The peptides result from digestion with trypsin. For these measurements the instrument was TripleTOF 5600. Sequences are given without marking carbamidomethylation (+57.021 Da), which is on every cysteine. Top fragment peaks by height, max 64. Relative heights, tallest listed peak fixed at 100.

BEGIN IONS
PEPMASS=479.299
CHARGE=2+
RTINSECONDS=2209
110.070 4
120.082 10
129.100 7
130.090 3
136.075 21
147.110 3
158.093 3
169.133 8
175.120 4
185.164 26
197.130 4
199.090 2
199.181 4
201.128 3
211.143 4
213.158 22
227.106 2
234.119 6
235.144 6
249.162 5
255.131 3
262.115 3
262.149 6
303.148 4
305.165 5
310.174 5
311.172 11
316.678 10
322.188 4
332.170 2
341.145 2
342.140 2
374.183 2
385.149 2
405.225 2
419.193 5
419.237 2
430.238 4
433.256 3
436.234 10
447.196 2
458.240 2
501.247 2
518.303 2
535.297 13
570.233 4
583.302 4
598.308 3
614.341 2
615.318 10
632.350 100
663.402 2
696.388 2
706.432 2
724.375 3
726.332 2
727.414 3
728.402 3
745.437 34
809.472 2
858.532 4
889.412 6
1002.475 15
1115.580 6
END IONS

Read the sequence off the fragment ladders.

The neutral mass is 956.583 Da for the 2+ precursor at m/z 479.299.

Series: y; read from: C-terminus; start: water plus a proton (19.018):
y1 175.120: +156.102 = R
y2 322.188: +147.068 = F
y3 436.234: +114.046 = N
y4 535.297: +99.063 = V
y5 632.350: +97.053 = P
y6 745.437: +113.087 = L/I
y7 858.532: +113.095 = L/I
Delta mass, final y ion to intact peptide (MH+): 99.06 = V

Sequence matched: VLLPVNFR (theoretical mass 956.581 Da). Telling L from I takes more than these masses.

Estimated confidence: firm
Identified fragments:
120.082: F immonium
158.093: y1-NH3
169.133: internal PV-CO
175.120: y1
185.164: a2
197.130: internal PV
211.143: internal LP
213.158: b2
305.165: y2-NH3
311.172: internal PVN
316.678: y5²⁺
322.188: y2
436.234: y3
458.240: internal PVNF
535.297: y4
615.318: y5-NH3
632.350: y5
728.402: y6-NH3
745.437: y6
858.532: y7